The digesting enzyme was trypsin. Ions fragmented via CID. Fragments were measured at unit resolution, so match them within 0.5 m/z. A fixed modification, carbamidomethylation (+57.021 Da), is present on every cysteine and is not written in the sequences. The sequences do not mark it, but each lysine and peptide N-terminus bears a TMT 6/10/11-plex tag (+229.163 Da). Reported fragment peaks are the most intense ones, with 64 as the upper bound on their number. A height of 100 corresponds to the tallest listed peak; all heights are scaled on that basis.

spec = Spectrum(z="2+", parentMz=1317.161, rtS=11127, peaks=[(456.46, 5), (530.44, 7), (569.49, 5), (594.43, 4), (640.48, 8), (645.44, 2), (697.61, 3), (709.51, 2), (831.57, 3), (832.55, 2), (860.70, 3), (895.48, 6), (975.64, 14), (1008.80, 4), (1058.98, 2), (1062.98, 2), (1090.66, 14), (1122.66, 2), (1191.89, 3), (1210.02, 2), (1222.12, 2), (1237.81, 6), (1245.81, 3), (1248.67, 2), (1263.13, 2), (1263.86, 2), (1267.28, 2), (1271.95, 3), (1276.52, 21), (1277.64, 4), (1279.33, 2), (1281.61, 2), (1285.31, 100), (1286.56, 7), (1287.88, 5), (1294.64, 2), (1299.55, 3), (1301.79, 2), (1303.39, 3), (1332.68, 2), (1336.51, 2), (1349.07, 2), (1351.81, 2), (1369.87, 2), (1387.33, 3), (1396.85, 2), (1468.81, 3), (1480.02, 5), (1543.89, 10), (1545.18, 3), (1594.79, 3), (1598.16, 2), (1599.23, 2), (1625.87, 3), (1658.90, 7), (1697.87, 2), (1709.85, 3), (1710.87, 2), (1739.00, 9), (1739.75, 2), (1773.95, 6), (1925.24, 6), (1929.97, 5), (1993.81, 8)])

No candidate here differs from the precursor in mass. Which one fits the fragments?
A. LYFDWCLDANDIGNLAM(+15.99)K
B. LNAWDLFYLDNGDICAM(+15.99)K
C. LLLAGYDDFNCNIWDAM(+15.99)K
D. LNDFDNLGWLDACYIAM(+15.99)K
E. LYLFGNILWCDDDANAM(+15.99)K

LLLAGYDDFNCNIWDAM(+15.99)K, labeled C. b and y ions with a match: 1 for A, 3 for B, 22 for C, 1 for D and 2 for E.

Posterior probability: 99%
What each peak is: 594.43 = y3 | 709.51 = y4 | 895.48 = y5 | 1122.66 = y7 | 1396.85 = y9 | 1543.89 = y10 | 1658.90 = y11 | 1773.95 = y12 | 456.46 = b2 | 569.49 = b3 | 640.48 = b4 | 697.61 = b5 | 860.70 = b6 | 975.64 = b7 | 1090.66 = b8 | 1237.81 = b9 | 1351.81 = b10 | 1625.87 = b12 | 1739.00 = b13